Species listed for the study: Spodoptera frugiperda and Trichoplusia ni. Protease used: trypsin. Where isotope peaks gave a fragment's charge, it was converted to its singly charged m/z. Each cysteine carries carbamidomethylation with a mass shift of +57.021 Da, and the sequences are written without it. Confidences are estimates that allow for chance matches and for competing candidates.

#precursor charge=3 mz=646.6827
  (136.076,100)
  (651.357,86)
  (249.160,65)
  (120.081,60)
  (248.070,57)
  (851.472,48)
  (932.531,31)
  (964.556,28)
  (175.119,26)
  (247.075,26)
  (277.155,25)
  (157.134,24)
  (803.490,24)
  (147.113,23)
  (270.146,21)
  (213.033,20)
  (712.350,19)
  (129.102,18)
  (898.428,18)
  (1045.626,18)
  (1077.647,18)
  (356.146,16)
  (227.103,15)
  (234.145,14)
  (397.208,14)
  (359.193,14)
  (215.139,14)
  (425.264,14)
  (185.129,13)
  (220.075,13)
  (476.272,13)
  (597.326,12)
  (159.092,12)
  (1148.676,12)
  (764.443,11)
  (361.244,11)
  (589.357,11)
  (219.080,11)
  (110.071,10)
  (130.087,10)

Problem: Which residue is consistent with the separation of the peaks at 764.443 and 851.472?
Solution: gap=87.029; residue=serine (S); residue mass=87.032

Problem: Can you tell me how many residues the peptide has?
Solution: Peptide length = 17 residues.

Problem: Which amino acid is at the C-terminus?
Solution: Arginine, symbol R.

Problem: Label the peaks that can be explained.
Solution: imm. H at 110.071, imm. Y at 136.076, internal AL-CO at 157.134, y1 at 175.119, internal AL at 185.129, internal PE at 227.103, a2 at 249.160, b2 at 277.155, internal PEE at 356.146, y3 at 425.264, y5 at 651.357, y6 at 764.443, y7 at 851.472, y8 at 964.556, y9 at 1077.647, y10 at 1148.676

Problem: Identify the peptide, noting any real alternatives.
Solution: YLSPEEAALLSLPEHLR
Estimated confidence: 0.99
Competing matches: -

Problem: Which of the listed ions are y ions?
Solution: y1, y3, y5, y6, y7, y8, y9 and y10.